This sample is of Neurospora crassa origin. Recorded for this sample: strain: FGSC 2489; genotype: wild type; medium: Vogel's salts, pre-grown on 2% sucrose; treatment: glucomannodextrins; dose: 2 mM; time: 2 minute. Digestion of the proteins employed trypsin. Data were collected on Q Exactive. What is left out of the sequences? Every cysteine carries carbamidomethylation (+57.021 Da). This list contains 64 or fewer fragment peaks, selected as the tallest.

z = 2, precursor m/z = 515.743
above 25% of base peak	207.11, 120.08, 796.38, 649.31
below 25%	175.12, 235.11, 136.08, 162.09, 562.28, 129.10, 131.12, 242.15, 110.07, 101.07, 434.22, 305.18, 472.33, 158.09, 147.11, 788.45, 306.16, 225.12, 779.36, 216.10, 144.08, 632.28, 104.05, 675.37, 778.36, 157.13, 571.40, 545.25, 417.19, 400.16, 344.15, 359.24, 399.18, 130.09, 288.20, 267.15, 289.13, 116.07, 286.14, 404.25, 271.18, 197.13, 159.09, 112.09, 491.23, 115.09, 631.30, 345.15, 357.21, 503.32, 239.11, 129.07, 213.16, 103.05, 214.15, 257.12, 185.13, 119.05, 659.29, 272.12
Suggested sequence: SFFSQQMR (confident)
Formula: C45H67N13O13S; Calculated mass: 1029.4702 Da; Matched intensity: 71%; Precursor neutral mass: 1029.471 Da; Order not fixed by the main ion series: S1-F2
Ions assigned:
mz,ion
101.07,Imm-Q
104.05,Imm-M
112.09,Imm-R-NH3
120.08,Imm-F
158.09,y1-NH3
175.12,y1
207.11,a2
216.10,int SQ
235.11,b2
257.12,int QQ
289.13,y2-NH3
306.16,y2
344.15,int SQQ
417.19,y3-NH3
434.22,y3
491.23,int FSQQ
545.25,y4-NH3
562.28,y4
631.30,y5-H2O
632.28,y5-NH3
649.31,y5
778.36,y6-H2O
779.36,y6-NH3
796.38,y6